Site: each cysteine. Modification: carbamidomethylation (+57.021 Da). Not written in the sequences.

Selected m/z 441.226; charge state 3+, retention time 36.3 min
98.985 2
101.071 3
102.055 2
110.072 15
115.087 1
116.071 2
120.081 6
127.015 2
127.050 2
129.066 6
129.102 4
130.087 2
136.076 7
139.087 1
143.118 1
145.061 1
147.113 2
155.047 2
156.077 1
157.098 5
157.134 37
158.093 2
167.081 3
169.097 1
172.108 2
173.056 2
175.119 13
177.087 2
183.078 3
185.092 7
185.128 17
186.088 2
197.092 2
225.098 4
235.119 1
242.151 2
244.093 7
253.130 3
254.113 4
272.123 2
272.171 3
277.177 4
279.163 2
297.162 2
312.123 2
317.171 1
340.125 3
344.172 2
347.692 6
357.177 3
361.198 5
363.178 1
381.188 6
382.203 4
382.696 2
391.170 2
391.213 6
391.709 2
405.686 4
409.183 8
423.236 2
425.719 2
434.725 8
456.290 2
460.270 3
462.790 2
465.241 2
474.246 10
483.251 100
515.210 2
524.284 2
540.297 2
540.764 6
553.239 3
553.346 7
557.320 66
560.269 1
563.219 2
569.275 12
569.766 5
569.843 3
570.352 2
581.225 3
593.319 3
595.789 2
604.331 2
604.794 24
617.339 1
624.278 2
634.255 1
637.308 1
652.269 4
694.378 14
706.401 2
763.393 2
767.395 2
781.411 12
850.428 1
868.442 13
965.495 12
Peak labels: {"y1+": 175.119, "y2+": 361.198, "y3+": 460.270, "y4+": 557.320, "y4++": 279.163, "y5+": 694.378, "y5++": 347.692, "y6+": 781.411, "y6++": 391.213, "y7+": 868.442, "y7++": 434.725, "y8+": 965.495, "y8++": 483.251, "y9++": 540.764, "y10++": 569.275, "y11++": 604.794, "b2+": 185.128, "b3+": 242.151, "b4+": 357.177, "y1-NH3+": 158.093, "y2-NH3+": 344.172, "y4-NH3+": 540.297, "y6-H2O+": 763.393, "y6-H2O++": 382.203, "y6-NH3++": 382.696, "y7-H2O+": 850.428, "y7-H2O++": 425.719, "y8-H2O++": 474.246, "y10-H2O++": 560.269, "y11-H2O++": 595.789, "a2+": 157.134, "int(AG-CO)": 101.071, "int(AG)": 129.066, "int(GD-CO)": 145.061, "int(PS-CO)": 157.098, "int(PS-H2O)": 167.081, "int(GD)": 173.056, "int(PS)": 185.092, "int(SH)": 225.098, "int(HP)": 235.119, "int(AGD)": 244.093, "int(PSS-H2O)": 254.113, "int(PSS)": 272.123, "int(PSSH)": 409.183, "imm(H)": 110.072}
Ranking:
1. IAGDPSSHPVWR (prob. 99%)
Modifications: none
Monoisotopic mass: 1320.6575 Da
Share of listed intensity explained: 77%
Bonds covered: 11 of 11
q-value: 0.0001
Measured neutral mass: 1320.656 Da
Order taken from the database: none

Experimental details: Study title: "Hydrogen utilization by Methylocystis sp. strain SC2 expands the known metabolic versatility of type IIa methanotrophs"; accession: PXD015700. Taxonomy: Methylocystis hydrogenophila. enzyme=trypsin. Acquisition instrument: Q Exactive.